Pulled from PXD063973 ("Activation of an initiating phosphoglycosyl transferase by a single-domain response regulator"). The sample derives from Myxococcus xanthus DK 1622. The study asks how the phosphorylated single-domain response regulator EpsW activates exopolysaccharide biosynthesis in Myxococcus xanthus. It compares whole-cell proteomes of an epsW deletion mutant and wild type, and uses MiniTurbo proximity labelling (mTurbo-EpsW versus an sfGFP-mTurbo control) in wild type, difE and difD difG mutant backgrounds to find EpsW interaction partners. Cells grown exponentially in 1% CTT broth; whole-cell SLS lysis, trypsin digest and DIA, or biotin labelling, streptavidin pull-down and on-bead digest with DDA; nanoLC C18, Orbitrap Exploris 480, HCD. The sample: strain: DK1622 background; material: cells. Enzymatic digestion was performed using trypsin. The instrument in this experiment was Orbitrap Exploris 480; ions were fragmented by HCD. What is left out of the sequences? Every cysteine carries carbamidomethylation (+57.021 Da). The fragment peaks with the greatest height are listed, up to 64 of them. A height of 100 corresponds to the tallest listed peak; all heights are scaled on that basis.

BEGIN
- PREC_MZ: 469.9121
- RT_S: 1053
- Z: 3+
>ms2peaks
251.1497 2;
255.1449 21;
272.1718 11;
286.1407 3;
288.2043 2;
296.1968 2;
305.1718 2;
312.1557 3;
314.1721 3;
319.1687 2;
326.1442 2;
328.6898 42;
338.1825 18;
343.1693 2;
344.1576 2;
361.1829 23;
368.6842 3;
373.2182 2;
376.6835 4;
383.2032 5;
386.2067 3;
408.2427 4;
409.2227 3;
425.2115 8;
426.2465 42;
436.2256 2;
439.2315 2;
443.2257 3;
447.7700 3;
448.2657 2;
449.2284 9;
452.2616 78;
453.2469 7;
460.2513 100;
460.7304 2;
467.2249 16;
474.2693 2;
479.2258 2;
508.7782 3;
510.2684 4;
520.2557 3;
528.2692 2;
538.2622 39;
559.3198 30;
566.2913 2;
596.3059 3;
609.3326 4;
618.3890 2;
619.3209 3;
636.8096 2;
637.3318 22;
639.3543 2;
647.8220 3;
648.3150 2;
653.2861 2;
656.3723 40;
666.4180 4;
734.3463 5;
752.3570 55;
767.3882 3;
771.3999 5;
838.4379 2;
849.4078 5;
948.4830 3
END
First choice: SHLEAVDPVVEGR
Reliability: 99%
Alternative assignments: nothing close
PTMs: none
Chemical formula: C60H98N18O21
Error: -0.7 ppm
Matched intensity: 66%
Observed mass: 1406.714 Da
Cleavage: one end was not made by the enzyme
Explained peaks: 251.15 (internal-HL) | 286.14 (internal-AVD) | 296.20 (internal-PVV) | 312.16 (internal-VDP) | 314.17 (internal-LEA) | 319.17 (b6^2+) | 328.69 (y6^2+) | 338.18 (b3) | 343.17 (y3-H2O) | 344.16 (y3-NH3) | 361.18 (y3) | 376.68 (b7^2+) | 386.21 (y7^2+) | 425.21 (b8^2+) | 439.23 (a4) | 443.23 (y4-NH3) | 460.25 (y4) | 467.22 (b4) | 510.27 (a5) | 520.26 (b5-H2O) | 538.26 (b5) | 559.32 (y5) | 609.33 (a6) | 619.32 (b6-H2O) | 637.33 (b6) | 656.37 (y6) | 734.35 (b7-H2O) | 752.36 (b7) | 771.40 (y7) | 849.41 (b8) | 948.48 (b9)